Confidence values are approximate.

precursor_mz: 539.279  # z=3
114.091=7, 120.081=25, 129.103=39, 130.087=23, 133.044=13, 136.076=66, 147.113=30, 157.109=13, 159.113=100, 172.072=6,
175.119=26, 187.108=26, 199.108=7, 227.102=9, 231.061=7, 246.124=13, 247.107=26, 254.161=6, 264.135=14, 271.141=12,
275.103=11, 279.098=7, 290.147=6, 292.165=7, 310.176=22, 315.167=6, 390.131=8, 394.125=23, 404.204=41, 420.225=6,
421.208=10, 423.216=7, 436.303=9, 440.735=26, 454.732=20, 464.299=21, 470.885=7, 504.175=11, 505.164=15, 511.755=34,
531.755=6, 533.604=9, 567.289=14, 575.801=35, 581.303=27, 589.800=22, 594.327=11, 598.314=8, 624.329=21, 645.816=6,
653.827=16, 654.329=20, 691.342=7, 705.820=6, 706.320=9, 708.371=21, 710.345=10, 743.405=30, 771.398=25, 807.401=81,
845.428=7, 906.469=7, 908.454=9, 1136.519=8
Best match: RPPLC(+57.02)FHNGVQYK
Estimated probability: 0.99
Mods: carbamidomethylation on C5
Formula: C73H110N22O18S
Theoretical neutral mass: 1614.8089 Da
Bonds covered: 9 of 12
Source protein: Thrombospondin-1 (Thbs1, P35441)
Residues: 314-326
Taxon: Mus musculus
Measured neutral mass: 1614.815 Da
Fragment matches: imm F at 120.081, y(1)-H2O at 129.103, y(1)-NH3 at 130.087, imm C(cam) at 133.044, imm Y at 136.076, y(1) at 147.113, b(2) at 254.161, internal NGV at 271.141, y(2)-H2O at 292.165, y(2) at 310.176, y(3)-H2O at 420.225, y(3)-NH3 at 421.208, y(7)++ at 423.216, a(4) at 436.303, b(7)++ at 454.732, b(4) at 464.299, b(8)++ at 511.755, b(9)-NH3++ at 531.755, parent-NH3+++ at 533.604, b(10)++ at 589.800, y(5) at 594.327, b(5) at 624.329, b(11)++ at 653.827, b(11)++ M+1 at 654.329, y(6)-NH3 at 691.342, y(6) at 708.371, a(6) at 743.405, b(6) at 771.398, y(7) at 845.428, b(7) at 908.454

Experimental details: Source organism: Mus musculus. The sample: strain: GAN-KP gastric cancer cells; material: extracellular vesicles from conditioned medium. Digestion: trypsin. Instrument used: Q Exactive.